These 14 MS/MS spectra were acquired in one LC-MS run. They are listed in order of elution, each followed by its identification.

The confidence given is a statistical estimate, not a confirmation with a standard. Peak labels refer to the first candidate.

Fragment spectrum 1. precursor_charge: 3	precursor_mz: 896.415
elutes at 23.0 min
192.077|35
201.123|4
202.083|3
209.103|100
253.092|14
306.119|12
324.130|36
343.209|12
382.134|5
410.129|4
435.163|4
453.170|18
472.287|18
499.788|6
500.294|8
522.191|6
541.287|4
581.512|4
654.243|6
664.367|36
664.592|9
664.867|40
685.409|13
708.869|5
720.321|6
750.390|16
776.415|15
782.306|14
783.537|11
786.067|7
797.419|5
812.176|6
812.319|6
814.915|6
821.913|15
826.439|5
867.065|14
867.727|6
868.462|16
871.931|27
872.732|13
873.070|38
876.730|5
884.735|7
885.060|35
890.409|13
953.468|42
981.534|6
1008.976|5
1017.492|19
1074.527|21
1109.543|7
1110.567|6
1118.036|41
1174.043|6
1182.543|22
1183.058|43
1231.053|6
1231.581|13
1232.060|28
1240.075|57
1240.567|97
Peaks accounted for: 201.12 (internal-TV) | 202.08 (internal-SN) | 209.10 (b2) | 253.09 (internal-HD) | 306.12 (b3-18) | 324.13 (b3) | 343.21 (y6(2+)) | 382.13 (internal-HDE) | 435.16 (b4-18) | 453.17 (b4) | 472.29 (y4) | 499.79 (y9(2+)) | 500.29 (y9(2+)+i) | 522.19 (b5-18) | 654.24 (b6) | 664.37 (y12(2+)) | 664.87 (y12(2+)+i) | 685.41 (y6) | 750.39 (y14(2+)) | 782.31 (b7) | 797.42 (y7-17) | 814.92 (y15(2+)) | 868.46 (y8-17) | 871.93 (y16(2+)) | 872.73 (y23(3+)) | 873.07 (y23(3+)+i) | 890.41 (precursor-18(3+)) | 953.47 (y17(2+)) | 981.53 (y9-17) | 1008.98 (y18-17(2+)) | 1017.49 (y18(2+)) | 1074.53 (y19(2+)) | 1109.54 (y20-17(2+)) | 1118.04 (y20(2+)) | 1174.04 (y21-17(2+)) | 1182.54 (y21(2+)) | 1231.05 (y22-18(2+)) | 1240.08 (y22(2+)) | 1240.57 (y22(2+)+i)
Call: AHDESNQYNEGDTVEIAEGRPISR
Chance of being right: 99%
Lower-ranked matches: none
Modified residues: none; Residues whose order the peaks leave open: G11-D12, T13-E15, I16-E18, G19-R20, P21-R24

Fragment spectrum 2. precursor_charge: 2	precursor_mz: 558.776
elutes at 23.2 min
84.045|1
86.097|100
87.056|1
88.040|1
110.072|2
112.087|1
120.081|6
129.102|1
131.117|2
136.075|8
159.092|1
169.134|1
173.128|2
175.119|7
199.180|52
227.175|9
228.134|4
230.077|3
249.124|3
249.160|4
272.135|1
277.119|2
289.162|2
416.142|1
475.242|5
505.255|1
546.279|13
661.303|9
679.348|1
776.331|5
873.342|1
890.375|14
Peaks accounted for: 86.10 (Imm-L/I) | 87.06 (Imm-N) | 88.04 (Imm-D) | 112.09 (Imm-R-17) | 159.09 (Imm-W) | 175.12 (y1) | 199.18 (a2) | 227.18 (b2) | 228.13 (internal-IN) | 230.08 (internal-ND) | 272.14 (y2-17) | 289.16 (y2) | 416.14 (internal-NDDA) | 475.24 (y3) | 546.28 (y4) | 661.30 (y5) | 776.33 (y6) | 873.34 (y7-17) | 890.38 (y7)
Call: LINDDAWNR
Chance of being right: 99%
Lower-ranked matches: none
Modified residues: none; Residues whose order the peaks leave open: none

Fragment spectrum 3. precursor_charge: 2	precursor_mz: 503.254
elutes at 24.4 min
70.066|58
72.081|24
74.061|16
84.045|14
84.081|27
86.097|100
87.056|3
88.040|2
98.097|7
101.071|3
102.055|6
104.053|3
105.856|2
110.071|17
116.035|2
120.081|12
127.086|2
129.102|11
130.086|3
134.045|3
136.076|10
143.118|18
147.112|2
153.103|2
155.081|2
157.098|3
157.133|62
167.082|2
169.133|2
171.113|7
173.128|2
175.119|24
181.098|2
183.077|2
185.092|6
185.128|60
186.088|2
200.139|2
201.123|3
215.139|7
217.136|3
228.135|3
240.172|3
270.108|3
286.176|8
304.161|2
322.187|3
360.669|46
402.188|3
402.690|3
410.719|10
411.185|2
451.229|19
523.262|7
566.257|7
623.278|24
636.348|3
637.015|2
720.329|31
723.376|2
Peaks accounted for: 70.07 (Imm-P) | 74.06 (Imm-T) | 84.05 (Imm-E-18) | 86.10 (Imm-L/I) | 88.04 (Imm-D) | 102.06 (Imm-E) | 120.08 (Imm-F) | 127.09 (internal-PG-28) | 155.08 (internal-PG) | 157.13 (a2) | 175.12 (y1) | 185.13 (b2) | 215.14 (internal-LT) | 270.11 (internal-PGD) | 286.18 (b3) | 304.16 (y2) | 360.67 (y6(2+)) | 402.19 (y7-18(2+)) | 451.23 (y3) | 566.26 (y4) | 623.28 (y5) | 720.33 (y6)
Call: ALTPGDFER
Chance of being right: 99%
Lower-ranked matches: none
Modified residues: none; Residues whose order the peaks leave open: A1-L2

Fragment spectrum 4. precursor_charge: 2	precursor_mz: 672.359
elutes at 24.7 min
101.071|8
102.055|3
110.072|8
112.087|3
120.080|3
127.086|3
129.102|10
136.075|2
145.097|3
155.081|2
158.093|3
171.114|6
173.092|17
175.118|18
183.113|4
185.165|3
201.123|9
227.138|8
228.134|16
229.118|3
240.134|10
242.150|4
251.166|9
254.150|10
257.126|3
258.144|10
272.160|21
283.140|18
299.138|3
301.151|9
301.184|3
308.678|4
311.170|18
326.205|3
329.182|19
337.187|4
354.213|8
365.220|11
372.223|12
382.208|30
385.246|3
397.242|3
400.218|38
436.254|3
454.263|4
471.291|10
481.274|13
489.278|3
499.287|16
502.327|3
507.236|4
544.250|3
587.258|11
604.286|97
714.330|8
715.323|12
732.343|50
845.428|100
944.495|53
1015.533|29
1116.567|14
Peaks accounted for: 101.07 (a2) | 112.09 (Imm-R-17) | 127.09 (internal-PG-28) | 145.10 (internal-TA-28) | 155.08 (internal-PG) | 158.09 (y1-17) | 171.11 (internal-AV) | 173.09 (internal-TA) | 175.12 (y1) | 183.11 (internal-VT-18) | 201.12 (internal-VT) | 228.13 (b3) | 240.13 (internal-GVT-18) | 242.15 (internal-IQ) | 254.15 (internal-VTA-18) | 258.14 (internal-GVT) | 272.16 (internal-VTA) | 283.14 (internal-QPG) | 301.18 (a4) | 311.17 (b4-18) | 329.18 (b4) | 372.22 (a5) | 382.21 (b5-18) | 385.25 (internal-TAVI) | 400.22 (b5) | 471.29 (a6) | 481.27 (b6-18) | 499.29 (b6) | 507.24 (y5) | 587.26 (y6-17) | 604.29 (y6) | 714.33 (y7-18) | 715.32 (y7-17) | 732.34 (y7) | 845.43 (y8) | 944.50 (y9) | 1015.53 (y10)
Call: AGVTAVIQPGGSMR
Chance of being right: 99%
Lower-ranked matches: none
Modified residues: none; Residues whose order the peaks leave open: A1-V3, G10-M13

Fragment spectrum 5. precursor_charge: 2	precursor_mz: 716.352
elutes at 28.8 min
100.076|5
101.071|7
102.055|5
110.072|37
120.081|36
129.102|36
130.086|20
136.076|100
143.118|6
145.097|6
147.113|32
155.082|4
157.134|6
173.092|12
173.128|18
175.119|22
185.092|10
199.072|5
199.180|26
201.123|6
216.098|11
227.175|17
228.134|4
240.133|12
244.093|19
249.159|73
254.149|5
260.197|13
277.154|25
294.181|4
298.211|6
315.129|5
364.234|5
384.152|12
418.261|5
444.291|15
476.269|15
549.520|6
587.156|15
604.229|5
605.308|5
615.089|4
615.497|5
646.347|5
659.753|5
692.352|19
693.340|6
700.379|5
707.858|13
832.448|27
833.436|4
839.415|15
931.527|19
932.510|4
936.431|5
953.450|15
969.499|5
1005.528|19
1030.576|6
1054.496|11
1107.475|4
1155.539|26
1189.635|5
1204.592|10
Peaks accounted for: 102.06 (Imm-E) | 120.08 (Imm-F) | 129.10 (y1-18) | 130.09 (y1-17) | 136.08 (Imm-Y) | 147.11 (y1) | 216.10 (internal-TN) | 249.16 (a2) | 260.20 (y2) | 277.15 (b2) | 476.27 (y4) | 605.31 (y5) | 692.35 (y6) | 839.42 (y7) | 936.43 (y8-17) | 953.45 (y8) | 1054.50 (y9) | 1155.54 (y10)
Call: LYTTNFSESELK
Chance of being right: 99%
Lower-ranked matches: none
Modified residues: none; Residues whose order the peaks leave open: L1-Y2, S9-E10

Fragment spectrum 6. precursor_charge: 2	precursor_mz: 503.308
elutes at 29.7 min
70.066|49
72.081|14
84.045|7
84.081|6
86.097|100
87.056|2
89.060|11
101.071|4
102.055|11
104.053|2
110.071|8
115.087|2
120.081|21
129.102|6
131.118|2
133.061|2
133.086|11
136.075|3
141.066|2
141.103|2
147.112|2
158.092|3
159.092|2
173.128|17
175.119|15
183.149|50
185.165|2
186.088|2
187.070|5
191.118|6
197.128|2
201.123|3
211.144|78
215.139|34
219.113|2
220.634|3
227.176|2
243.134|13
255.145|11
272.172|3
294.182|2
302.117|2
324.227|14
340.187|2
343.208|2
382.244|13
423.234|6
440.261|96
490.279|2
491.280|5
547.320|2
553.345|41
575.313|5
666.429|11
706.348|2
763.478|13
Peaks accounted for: 70.07 (Imm-P) | 84.05 (Imm-E-18) | 86.10 (Imm-L/I) | 102.06 (Imm-E) | 158.09 (y1-17) | 175.12 (y1) | 183.15 (internal-PL-28) | 211.14 (internal-PL) | 215.14 (a2) | 220.63 (y4(2+)) | 227.18 (internal-LL) | 243.13 (b2) | 255.15 (y2-17) | 272.17 (y2) | 324.23 (internal-PLL) | 340.19 (b3) | 343.21 (y3) | 382.24 (y7(2+)) | 423.23 (y4-17) | 440.26 (y4) | 553.35 (y5) | 666.43 (y6) | 763.48 (y7)
Call: LEPLLPAPR
Chance of being right: 99%
Lower-ranked matches: none
Modified residues: none; Residues whose order the peaks leave open: L1-E2

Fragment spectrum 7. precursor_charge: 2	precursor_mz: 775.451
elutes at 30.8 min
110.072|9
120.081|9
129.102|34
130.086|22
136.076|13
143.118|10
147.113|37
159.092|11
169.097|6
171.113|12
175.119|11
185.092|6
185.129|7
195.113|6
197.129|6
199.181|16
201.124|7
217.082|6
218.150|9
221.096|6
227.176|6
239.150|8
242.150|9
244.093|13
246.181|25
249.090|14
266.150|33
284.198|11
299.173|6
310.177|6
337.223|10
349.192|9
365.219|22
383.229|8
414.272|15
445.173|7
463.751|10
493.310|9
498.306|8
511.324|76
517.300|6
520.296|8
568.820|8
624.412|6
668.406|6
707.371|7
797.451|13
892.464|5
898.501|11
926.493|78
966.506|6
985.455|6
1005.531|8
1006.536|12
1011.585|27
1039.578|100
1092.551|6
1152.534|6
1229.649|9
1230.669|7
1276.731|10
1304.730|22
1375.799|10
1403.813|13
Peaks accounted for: 129.10 (y1-18) | 130.09 (y1-17) | 143.12 (internal-VA-28) | 147.11 (y1) | 169.10 (internal-PA) | 171.11 (internal-VA) | 195.11 (internal-PP) | 239.15 (b2-17) | 246.18 (y2) | 266.15 (internal-PPA) | 365.22 (internal-PPAV) | 414.27 (y4) | 463.75 (b8(2+)) | 498.31 (b4) | 511.32 (y5) | 520.30 (b9(2+)) | 568.82 (b10(2+)) | 624.41 (y6) | 668.41 (b6) | 797.45 (b7) | 898.50 (a8) | 926.49 (b8) | 1011.59 (a9) | 1039.58 (b9) | 1276.73 (y12-18) | 1304.73 (b12)
Call: VRLEVAEELPPAVK
Chance of being right: 99%
Lower-ranked matches: none
Modified residues: none; Residues whose order the peaks leave open: V1-E4, V5-A6, P11-A12

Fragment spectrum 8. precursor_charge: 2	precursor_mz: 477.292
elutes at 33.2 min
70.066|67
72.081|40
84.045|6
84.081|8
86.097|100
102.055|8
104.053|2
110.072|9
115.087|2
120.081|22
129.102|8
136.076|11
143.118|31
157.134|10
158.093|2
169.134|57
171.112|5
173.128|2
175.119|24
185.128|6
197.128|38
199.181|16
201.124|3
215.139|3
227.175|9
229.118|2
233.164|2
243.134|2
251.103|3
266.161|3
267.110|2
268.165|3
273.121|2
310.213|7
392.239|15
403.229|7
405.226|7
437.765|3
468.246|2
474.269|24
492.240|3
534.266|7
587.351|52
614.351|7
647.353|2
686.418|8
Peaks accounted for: 70.07 (Imm-P) | 72.08 (Imm-V) | 86.10 (Imm-L/I) | 143.12 (a2) | 157.13 (internal-IA-28) | 158.09 (y1-17) | 169.13 (internal-PV-28) | 171.11 (b2) | 175.12 (y1) | 185.13 (internal-IA) | 197.13 (internal-PV) | 201.12 (internal-ID-28) | 229.12 (internal-ID) | 268.17 (b3) | 273.12 (y2-17) | 310.21 (internal-LPV) | 392.24 (y7(2+)) | 403.23 (y3) | 474.27 (y4) | 587.35 (y5) | 686.42 (y6)
Call: GLPVIAIDR
Chance of being right: 99%
Lower-ranked matches: none
Modified residues: none; Residues whose order the peaks leave open: G1-L2, I7-D8

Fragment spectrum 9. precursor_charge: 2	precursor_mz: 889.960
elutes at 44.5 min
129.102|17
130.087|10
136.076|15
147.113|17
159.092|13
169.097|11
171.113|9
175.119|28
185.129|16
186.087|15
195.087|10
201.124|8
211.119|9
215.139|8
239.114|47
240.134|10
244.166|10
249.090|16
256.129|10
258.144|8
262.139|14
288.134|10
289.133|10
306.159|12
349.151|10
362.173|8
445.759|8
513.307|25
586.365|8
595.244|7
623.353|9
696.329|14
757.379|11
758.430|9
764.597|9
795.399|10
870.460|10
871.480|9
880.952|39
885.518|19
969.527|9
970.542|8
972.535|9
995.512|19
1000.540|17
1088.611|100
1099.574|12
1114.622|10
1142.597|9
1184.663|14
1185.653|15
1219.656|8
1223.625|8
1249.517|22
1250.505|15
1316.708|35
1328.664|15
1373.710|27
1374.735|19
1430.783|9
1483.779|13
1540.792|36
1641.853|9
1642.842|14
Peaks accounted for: 175.12 (y1) | 211.12 (a2) | 239.11 (b2) | 256.13 (internal-TGP) | 586.37 (y6) | 595.24 (b6) | 880.95 (precursor-18(2+)) | 885.52 (y9) | 1000.54 (y10) | 1184.66 (y12) | 1483.78 (y15) | 1540.79 (y16) | 1641.85 (y17)
Call: HTGPSDALDAEVAAVIGR
Chance of being right: 90%
Lower-ranked matches: none
Modified residues: none; Residues whose order the peaks leave open: P4-D6, A7-L8, A10-V12, A13-G17

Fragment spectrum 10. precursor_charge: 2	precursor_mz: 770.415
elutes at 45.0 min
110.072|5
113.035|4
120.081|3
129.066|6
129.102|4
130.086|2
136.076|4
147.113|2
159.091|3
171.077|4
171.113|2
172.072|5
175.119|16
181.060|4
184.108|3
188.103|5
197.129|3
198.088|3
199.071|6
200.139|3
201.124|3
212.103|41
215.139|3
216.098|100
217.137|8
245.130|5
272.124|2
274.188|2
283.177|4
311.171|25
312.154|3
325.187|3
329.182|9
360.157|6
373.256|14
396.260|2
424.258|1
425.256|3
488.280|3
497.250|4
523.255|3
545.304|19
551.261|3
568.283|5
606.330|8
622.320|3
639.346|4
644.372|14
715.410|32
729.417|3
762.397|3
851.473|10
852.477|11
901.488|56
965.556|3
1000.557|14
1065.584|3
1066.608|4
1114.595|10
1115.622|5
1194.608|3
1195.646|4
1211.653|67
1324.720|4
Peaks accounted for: 159.09 (Imm-W) | 171.11 (internal-AV) | 175.12 (y1) | 184.11 (internal-PN-28) | 188.10 (a2) | 198.09 (b2-18) | 199.07 (b2-17) | 212.10 (internal-PN) | 216.10 (b2) | 272.12 (internal-VGD) | 274.19 (y2) | 311.17 (b3-18) | 312.15 (b3-17) | 325.19 (internal-NLP) | 329.18 (b3) | 373.26 (y3) | 424.26 (internal-LPNV) | 488.28 (y4) | 497.25 (internal-PNVW) | 523.26 (b5-17) | 545.30 (y5) | 606.33 (y11(2+)) | 622.32 (b6-17) | 639.35 (b6) | 644.37 (y6) | 715.41 (y7) | 901.49 (y8) | 1000.56 (y9) | 1114.60 (y10) | 1211.65 (y11)
Call: TNLPNVWAVGDVVR
Chance of being right: 99%
Lower-ranked matches: none
Modified residues: none; Residues whose order the peaks leave open: T1-N2

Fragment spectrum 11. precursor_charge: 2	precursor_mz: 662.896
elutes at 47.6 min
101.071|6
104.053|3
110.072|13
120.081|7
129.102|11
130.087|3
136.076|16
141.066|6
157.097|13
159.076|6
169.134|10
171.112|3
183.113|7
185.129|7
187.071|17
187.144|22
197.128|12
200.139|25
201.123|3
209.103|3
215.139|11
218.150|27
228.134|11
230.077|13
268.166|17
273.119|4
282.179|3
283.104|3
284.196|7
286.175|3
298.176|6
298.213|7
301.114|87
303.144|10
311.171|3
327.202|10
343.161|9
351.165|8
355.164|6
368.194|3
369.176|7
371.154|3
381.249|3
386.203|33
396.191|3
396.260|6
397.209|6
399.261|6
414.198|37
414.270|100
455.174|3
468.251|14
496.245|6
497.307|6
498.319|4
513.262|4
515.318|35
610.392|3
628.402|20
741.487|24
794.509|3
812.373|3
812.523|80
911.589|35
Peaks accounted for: 129.10 (y1-18) | 130.09 (y1-17) | 159.08 (a2) | 169.13 (internal-PV-28) | 171.11 (internal-VA) | 185.13 (internal-AL) | 187.07 (b2) | 187.14 (internal-LT-28) | 197.13 (internal-PV) | 200.14 (y2-18) | 201.12 (y2-17) | 215.14 (internal-LT) | 218.15 (y2) | 228.13 (internal-NL) | 230.08 (internal-DN) | 268.17 (internal-PVA) | 273.12 (a3) | 283.10 (b3-18) | 284.20 (internal-LVA) | 298.18 (internal-TPV) | 298.21 (internal-ALL) | 301.11 (b3) | 327.20 (internal-NLV) | 343.16 (internal-DNL) | 386.20 (a4) | 396.19 (b4-18) | 396.26 (y4-18) | 399.26 (internal-ALLT) | 414.20 (b4) | 414.27 (y4) | 497.31 (y5-18) | 513.26 (b5) | 515.32 (y5) | 610.39 (y6-18) | 628.40 (y6) | 741.49 (y7) | 794.51 (y8-18) | 812.52 (y8) | 911.59 (y9)
Call: ADNLVALLTPVAK
Chance of being right: 99%
Lower-ranked matches: none
Modified residues: none; Residues whose order the peaks leave open: A1-D2, P10-V11, A12-K13

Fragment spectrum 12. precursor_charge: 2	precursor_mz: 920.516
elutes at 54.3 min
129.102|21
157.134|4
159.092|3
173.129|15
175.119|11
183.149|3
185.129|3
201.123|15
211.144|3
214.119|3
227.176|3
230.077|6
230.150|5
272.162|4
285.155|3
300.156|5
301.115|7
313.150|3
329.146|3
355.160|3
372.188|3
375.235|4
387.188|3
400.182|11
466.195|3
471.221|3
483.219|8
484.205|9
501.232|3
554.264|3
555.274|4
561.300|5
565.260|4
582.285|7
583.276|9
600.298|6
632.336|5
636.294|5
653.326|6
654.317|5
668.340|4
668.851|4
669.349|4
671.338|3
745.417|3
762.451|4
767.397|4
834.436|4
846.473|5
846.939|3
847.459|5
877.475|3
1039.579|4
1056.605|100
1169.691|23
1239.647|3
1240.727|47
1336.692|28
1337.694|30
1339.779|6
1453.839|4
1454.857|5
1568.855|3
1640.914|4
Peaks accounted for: 157.13 (internal-AL-28) | 173.13 (a2) | 175.12 (y1) | 183.15 (internal-LP-28) | 185.13 (internal-AL) | 201.12 (b2) | 211.14 (internal-LP) | 214.12 (internal-NV) | 230.08 (internal-DN) | 272.16 (b3) | 285.16 (internal-NVA) | 300.16 (internal-GEL) | 301.12 (internal-ADN) | 329.15 (internal-DNV) | 375.24 (y3) | 387.19 (b4) | 400.18 (internal-VADN) | 483.22 (b5-18) | 484.21 (b5-17) | 501.23 (b5) | 561.30 (y5) | 582.29 (b6-18) | 583.28 (b6-17) | 600.30 (b6) | 632.34 (y6) | 653.33 (b7-18) | 671.34 (b7) | 745.42 (y7) | 767.40 (b8-17) | 846.47 (y8) | 1039.58 (y10-17) | 1056.61 (y10) | 1169.69 (y11) | 1240.73 (y12) | 1453.84 (y14) | 1568.86 (y15)
Call: TVADNVALPLTLAGELSR
Chance of being right: 99%
Lower-ranked matches: none
Modified residues: none; Residues whose order the peaks leave open: T1-V2, P9-L10, G14-E15, L16-S17

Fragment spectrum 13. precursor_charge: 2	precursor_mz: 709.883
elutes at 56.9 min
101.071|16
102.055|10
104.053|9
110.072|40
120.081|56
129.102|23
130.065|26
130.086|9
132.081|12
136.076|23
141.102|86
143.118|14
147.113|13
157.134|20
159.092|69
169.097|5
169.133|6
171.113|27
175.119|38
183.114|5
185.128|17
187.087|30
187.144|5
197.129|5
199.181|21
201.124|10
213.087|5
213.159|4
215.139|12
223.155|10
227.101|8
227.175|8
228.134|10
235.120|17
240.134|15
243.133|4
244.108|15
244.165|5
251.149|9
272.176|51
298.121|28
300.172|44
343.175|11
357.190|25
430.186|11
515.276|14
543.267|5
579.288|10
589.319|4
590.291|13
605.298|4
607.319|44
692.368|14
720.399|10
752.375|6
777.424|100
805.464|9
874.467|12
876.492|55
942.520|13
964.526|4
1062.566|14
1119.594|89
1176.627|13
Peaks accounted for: 120.08 (Imm-F) | 143.12 (internal-GL-28) | 159.09 (Imm-W) | 171.11 (internal-GL) | 175.12 (y1) | 244.11 (internal-WG) | 272.18 (a2) | 300.17 (b2) | 343.18 (internal-GWV) | 357.19 (b3) | 430.19 (internal-WGW) | 515.28 (a4) | 543.27 (b4) | 589.32 (y5-18) | 590.29 (y5-17) | 607.32 (y5) | 720.40 (y6) | 777.42 (y7) | 876.49 (y8) | 1062.57 (y9) | 1119.59 (y10)
Call: LWGWVGLPTFSR
Chance of being right: 99%
Lower-ranked matches: none
Modified residues: none; Residues whose order the peaks leave open: L1-W2, P8-S11

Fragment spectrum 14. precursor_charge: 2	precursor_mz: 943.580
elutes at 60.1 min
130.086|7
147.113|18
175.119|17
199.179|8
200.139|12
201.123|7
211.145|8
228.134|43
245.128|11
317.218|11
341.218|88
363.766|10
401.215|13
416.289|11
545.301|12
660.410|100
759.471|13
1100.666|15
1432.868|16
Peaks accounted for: 130.09 (y1-17) | 147.11 (y1) | 200.14 (a2) | 228.13 (b2) | 245.13 (internal-PF) | 317.22 (y3) | 341.22 (b3) | 401.22 (internal-PFVG) | 416.29 (y4) | 660.41 (y6) | 759.47 (y7) | 1432.87 (y14)
Call: NLLIYGLGGILVPFVGIK
Chance of being right: 90%
Lower-ranked matches: none
Modified residues: none; Residues whose order the peaks leave open: N1-L2, Y5-L11, P13-F14, G16-I17

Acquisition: Digest: trypsin. Mass spectrometer used: Q Exactive.